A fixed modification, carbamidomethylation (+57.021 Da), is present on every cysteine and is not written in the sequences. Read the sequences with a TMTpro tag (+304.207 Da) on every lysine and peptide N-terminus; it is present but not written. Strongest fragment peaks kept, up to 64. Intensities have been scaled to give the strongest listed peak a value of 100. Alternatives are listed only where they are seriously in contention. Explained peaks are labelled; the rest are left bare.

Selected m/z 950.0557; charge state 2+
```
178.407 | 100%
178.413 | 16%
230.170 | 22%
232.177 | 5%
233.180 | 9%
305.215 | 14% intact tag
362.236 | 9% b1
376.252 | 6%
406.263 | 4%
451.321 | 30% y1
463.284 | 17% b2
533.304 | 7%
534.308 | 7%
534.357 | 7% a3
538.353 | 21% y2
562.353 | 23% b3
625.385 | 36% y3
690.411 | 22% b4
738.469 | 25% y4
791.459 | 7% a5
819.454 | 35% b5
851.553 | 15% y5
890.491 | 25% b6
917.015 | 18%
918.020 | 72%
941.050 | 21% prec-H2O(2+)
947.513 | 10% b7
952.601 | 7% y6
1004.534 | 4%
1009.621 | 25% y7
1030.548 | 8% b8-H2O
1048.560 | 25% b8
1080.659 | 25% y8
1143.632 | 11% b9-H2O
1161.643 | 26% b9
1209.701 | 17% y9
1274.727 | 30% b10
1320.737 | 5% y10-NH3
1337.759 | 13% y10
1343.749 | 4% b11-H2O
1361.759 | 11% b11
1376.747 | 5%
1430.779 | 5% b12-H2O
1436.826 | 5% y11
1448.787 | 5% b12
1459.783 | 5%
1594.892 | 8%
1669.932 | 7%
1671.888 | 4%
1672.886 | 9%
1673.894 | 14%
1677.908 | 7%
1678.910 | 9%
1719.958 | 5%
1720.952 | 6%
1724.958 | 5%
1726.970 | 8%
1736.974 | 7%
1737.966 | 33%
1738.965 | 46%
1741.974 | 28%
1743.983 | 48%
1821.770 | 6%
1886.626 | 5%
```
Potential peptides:
1. GTVQEAGTLLSSK, probability 99%
Molecular formula: C70[13C]14H145N17[15N]4O27
Calculated mass: 1898.0970 Da
Matched intensity: 50%
Bond coverage: 12 of 12
Protein's organism: Homo sapiens
Precursor neutral mass: 1898.097 Da

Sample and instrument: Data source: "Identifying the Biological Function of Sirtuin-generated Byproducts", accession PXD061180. The sample material stems from Homo sapiens. The sample: strain: HCT116; material: cell lysate; extract: soluble fraction after 48-58 °C heat gradient; multiplexed treatments: water control, O-acetyl-ADP-ribose, ADP-ribose, nicotinamide, NAD, AMP (1 mM each). Proteolytic enzyme: trypsin. Instrument: Orbitrap Fusion Lumos (fragmentation by HCD).